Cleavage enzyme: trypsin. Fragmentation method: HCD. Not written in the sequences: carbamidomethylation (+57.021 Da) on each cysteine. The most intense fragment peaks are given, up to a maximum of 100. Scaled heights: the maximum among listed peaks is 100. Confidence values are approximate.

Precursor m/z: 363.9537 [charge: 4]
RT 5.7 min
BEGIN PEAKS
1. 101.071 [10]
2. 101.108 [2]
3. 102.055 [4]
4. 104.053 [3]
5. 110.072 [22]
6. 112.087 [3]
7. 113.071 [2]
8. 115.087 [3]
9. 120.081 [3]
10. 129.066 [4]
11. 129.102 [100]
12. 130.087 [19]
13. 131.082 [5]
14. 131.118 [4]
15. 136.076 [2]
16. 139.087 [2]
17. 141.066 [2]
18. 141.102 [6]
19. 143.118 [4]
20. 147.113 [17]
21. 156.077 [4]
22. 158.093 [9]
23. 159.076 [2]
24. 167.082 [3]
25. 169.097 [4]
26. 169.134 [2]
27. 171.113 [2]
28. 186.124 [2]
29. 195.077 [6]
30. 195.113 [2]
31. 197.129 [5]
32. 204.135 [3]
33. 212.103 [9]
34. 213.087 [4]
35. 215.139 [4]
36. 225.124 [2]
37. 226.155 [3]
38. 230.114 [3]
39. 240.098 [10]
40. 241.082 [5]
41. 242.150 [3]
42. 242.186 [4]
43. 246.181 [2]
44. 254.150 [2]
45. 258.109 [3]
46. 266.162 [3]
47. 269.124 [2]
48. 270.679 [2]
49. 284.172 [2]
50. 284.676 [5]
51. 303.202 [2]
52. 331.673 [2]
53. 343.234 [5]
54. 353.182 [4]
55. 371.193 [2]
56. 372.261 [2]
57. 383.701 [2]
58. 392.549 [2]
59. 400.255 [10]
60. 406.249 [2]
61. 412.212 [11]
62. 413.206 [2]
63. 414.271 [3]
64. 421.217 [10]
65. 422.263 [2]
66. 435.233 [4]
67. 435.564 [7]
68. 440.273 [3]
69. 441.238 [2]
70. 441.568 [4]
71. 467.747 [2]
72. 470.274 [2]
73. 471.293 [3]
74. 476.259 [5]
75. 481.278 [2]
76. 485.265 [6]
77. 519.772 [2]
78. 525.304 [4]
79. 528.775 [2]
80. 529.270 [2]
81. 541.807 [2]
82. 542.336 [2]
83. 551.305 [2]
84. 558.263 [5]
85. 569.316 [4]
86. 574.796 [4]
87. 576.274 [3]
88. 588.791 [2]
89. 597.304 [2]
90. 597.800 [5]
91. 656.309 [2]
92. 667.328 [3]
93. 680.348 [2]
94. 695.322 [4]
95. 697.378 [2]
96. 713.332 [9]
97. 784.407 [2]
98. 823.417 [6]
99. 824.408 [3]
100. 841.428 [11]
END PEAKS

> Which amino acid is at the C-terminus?
Lysine, written K.

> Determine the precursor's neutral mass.
Computed: 1451.786 Da. Method: (m/z − 1.00728) × 4.

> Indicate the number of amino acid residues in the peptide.
12 amino acid residues.

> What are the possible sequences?
IQELKGSQERHK
Probability correct: 99%

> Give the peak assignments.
[(147.113, "y1 +K"), (284.172, "y2 +H"), (440.273, "y3 +R"), (569.316, "y4 +E"), (697.378, "y5 +Q"), (784.407, "y6 +S"), (841.428, "y7 +G"), (421.217, "y7²⁺"), (485.265, "y8²⁺ +K"), (541.807, "y9²⁺ +L"), (242.150, "b2 +IQ"), (371.193, "b3 +E"), (129.102, "y1-H2O"), (130.087, "y1-NH3"), (266.162, "y2-H2O"), (422.263, "y3-H2O"), (551.305, "y4-H2O"), (680.348, "y5-NH3"), (383.701, "y6-H2O²⁺"), (823.417, "y7-H2O"), (824.408, "y7-NH3"), (412.212, "y7-H2O²⁺"), (476.259, "y8-H2O²⁺"), (225.124, "b2-NH3"), (353.182, "b3-H2O"), (101.071, "Q immonium"), (101.108, "K immonium"), (102.055, "E immonium"), (110.072, "H immonium"), (112.087, "R-NH3 immonium")]

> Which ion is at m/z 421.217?
The peak at m/z 421.217 comes from y7²⁺, that is, the last 7 residues (GSQERHK), charge 2+.

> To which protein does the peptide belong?
Pyrethroid hydrolase Ces2e (Ces2e, Q8BK48), residues 546 to 557.

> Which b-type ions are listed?
b2 and b3.

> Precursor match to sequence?
Against the calculated m/z of 363.9534, the error is +0.8 ppm.